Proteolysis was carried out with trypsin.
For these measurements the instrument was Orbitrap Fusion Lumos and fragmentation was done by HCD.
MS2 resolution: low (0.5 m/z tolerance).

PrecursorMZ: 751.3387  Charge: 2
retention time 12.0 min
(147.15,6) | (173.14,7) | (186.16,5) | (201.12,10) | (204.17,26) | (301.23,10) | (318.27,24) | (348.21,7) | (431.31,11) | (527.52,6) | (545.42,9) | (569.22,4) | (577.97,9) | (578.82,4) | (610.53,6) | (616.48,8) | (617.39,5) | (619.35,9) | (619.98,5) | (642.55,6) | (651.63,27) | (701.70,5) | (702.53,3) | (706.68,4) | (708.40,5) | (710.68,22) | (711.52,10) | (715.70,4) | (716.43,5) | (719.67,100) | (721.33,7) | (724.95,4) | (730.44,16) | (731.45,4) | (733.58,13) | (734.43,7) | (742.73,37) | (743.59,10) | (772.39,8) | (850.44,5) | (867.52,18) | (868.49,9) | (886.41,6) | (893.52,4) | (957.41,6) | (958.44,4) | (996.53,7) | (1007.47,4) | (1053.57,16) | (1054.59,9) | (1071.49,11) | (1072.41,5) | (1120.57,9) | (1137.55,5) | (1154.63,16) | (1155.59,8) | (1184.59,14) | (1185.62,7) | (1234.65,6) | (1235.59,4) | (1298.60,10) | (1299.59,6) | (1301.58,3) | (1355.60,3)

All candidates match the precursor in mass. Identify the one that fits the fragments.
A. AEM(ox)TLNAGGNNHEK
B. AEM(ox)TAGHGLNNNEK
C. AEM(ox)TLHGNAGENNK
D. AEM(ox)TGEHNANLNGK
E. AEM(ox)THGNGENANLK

D, sequence AEM(ox)TGEHNANLNGK. b and y ion matches: 11 for A, 12 for B, 11 for C, 25 for D and 11 for E.

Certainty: 99%
What each peak is: 147.15 y1, 204.17 y2, 318.27 y3, 431.31 y4, 545.42 y5, 616.48 y6, 730.44 y7, 867.52 y8, 996.53 y9, 1053.57 y10, 1154.63 y11, 577.97 y11²⁺, 1301.58 y12, 651.63 y12²⁺, 201.12 b2, 348.21 b3, 772.39 b7, 886.41 b8, 957.41 b9, 1071.49 b10, 1184.59 b11, 1298.60 b12, 1355.60 b13, 186.16 y2-H2O, 301.23 y3-NH3, 850.44 y8-NH3, 1137.55 y11-NH3, 173.14 a2, 742.73 precursor-H2O²⁺, 731.45 y7 M+1, 868.49 y8 M+1, 958.44 b9 M+1, 1054.59 y10 M+1, 1072.41 b10 M+1, 1155.59 y11 M+1, 1185.62 b11 M+1, 1299.59 b12 M+1